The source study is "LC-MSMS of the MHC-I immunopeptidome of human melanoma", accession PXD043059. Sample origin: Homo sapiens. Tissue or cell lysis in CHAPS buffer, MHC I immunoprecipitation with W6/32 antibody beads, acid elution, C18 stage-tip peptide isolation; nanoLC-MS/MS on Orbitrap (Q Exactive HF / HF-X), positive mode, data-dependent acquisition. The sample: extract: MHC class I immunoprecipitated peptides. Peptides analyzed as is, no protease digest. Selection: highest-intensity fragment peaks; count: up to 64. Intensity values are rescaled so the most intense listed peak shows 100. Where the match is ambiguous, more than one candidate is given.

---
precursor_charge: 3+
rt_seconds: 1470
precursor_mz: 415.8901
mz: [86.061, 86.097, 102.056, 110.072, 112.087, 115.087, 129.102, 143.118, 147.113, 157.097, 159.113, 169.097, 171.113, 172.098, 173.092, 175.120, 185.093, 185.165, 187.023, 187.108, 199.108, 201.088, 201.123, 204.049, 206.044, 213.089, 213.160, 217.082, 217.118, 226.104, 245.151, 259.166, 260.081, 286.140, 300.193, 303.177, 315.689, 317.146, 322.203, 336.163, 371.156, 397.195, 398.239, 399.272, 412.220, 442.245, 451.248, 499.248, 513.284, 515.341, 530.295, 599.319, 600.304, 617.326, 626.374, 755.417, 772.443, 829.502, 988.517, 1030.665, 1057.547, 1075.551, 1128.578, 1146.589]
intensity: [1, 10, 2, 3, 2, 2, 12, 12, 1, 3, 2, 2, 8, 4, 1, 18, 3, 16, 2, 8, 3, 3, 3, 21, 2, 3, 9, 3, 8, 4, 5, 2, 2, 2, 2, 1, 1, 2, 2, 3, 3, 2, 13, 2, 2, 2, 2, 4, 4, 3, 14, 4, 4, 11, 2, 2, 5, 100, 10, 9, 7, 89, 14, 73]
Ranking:
  VASSEELARQR (0.99)
Calculated monoisotopic mass: 1244.6473 Da
Backbone bonds with an ion: 8 of 10
Protein: Synaptosomal-associated protein 29 (SNAP29, O95721)
Location: 75-85
Observed mass: 1244.648 Da
Peak labels: 86.10 (immonium L/I), 102.06 (immonium E), 112.09 (immonium R-NH3), 143.12 (a2), 171.11 (b2), 175.12 (y1), 217.08 (internal SE), 303.18 (y2), 322.20 (y5^2), 451.25 (y7^2), 513.28 (y4-NH3), 626.37 (y5-NH3), 755.42 (y6-NH3), 772.44 (y6), 988.52 (y8), 1057.55 (y9-H2O), 1075.55 (y9), 1128.58 (y10-H2O), 1146.59 (y10)